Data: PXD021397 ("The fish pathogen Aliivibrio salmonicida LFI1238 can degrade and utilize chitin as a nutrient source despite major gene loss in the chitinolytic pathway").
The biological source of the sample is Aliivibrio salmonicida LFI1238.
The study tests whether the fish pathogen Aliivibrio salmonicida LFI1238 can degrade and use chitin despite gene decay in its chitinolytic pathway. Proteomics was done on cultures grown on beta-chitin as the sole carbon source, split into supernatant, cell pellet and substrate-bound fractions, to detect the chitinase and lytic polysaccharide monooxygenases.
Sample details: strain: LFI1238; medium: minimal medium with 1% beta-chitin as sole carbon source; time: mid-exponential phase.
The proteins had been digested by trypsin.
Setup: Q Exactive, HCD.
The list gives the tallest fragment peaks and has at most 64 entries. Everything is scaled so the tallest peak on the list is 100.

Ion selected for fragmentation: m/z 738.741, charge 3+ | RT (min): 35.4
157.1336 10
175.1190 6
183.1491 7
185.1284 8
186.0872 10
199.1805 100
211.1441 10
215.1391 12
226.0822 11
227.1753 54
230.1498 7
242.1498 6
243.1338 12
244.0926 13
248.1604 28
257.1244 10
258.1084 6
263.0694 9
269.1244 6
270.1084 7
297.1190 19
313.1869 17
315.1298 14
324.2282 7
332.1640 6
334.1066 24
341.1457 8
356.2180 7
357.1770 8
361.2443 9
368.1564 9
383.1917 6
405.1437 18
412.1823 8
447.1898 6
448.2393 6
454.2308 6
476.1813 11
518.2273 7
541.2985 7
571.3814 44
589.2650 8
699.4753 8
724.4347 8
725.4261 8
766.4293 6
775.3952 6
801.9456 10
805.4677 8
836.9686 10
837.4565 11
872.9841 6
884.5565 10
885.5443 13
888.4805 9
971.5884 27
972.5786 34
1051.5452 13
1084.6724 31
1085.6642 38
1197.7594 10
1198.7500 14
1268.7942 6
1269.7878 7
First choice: LLENAAADM[+15.9949]AIISGQ[+0.9840]KPLITK
Posterior probability: 0.90
Modified residues: oxidation on M9 and deamidation on Q15; Share of listed intensity explained: 72%; Bonds covered: 15 of 20; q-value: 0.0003; Protein's organism: Aliivibrio salmonicida; Observed mass: 2213.201 Da
Fragment ions: 157.1336 is int(AI-CO), 183.1491 is int(PL-CO), 185.1284 is int(AI), 186.0872 is int(NA), 199.1805 is a2, 211.1441 is int(PL), 215.1391 is int(IT), 226.0822 is int(EN-H2O), 227.1753 is b2, 230.1498 is y2-H2O, 243.1338 is int(LE), 244.0926 is int(EN), 248.1604 is y2, 257.1244 is int(NAA), 258.1084 is int(AAD), 263.0694 is int(DM[+15.9949]), 297.1190 is int(ENA-H2O), 315.1298 is int(ENA), 324.2282 is int(PLI), 332.1640 is int(M[+15.9949]AI), 334.1066 is int(ADM[+15.9949]), 356.2180 is b3, 357.1770 is int(LEN), 361.2443 is y3, 405.1437 is int(AADM[+15.9949]), 447.1898 is int(DM[+15.9949]AI), 541.2985 is b5, 571.3814 is y5, 699.4753 is y6, 766.4293 is y14^2+, 801.9456 is y15^2+, 805.4677 is y16-CH4SO^2+, 837.4565 is y16^2+, 872.9841 is y17^2+, 885.5443 is y8, 972.5786 is y9, 1085.6642 is y10, 1198.7500 is y11, 1269.7878 is y12